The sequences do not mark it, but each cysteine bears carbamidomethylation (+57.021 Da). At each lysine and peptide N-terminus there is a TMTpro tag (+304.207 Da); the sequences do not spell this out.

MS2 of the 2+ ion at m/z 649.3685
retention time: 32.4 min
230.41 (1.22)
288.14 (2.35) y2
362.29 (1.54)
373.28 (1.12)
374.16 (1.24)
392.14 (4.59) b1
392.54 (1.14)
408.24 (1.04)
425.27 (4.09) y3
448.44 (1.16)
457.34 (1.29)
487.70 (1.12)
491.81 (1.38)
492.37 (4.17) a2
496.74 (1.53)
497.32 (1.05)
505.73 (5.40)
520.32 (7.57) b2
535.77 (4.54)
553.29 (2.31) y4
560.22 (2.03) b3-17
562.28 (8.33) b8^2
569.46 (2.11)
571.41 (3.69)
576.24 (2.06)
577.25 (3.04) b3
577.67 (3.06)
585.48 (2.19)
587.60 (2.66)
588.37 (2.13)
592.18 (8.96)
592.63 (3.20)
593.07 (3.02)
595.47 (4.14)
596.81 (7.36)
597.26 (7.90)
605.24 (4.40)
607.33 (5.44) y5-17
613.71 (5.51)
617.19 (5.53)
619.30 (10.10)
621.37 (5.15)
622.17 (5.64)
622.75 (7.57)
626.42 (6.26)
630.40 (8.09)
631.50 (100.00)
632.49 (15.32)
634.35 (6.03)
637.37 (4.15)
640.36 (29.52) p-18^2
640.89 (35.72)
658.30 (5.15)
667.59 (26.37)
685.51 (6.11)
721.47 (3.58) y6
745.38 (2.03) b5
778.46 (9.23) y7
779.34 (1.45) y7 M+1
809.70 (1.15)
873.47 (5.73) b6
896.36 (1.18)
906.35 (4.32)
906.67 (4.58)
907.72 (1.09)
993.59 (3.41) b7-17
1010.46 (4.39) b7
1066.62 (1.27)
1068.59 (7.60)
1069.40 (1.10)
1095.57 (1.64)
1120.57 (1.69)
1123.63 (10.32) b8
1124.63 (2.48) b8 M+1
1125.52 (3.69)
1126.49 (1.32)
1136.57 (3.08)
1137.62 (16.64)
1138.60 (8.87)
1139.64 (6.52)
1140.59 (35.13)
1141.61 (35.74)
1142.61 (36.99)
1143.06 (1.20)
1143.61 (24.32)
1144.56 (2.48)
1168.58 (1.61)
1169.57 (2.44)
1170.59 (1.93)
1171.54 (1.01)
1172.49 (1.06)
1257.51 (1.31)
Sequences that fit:
1) SQGPAQHLR: 99%
Modified residues: only the fixed ones
Formula: C49[13C]7H93N17[15N]2O16
Monoisotopic mass: 1296.7223 Da
Mass error: +0.1 ppm
Share of listed intensity explained: 18%
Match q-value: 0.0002
Precursor neutral mass: 1296.722 Da
Stretches of unproven order: P4-A5

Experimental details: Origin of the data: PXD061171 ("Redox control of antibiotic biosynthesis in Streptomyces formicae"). The sample was taken from Streptomyces formicae. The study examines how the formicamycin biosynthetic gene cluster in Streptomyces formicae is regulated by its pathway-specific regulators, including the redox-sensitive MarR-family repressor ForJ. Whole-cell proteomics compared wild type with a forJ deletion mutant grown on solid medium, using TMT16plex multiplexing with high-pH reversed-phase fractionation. Conditions of this sample: material: whole-cell biomass; medium: SFM agar; time: 5 days growth. The peptides result from digestion with trypsin. Instrument = Orbitrap Eclipse; fragmentation = CID. The fragment scans are low resolution (about ±0.5 m/z).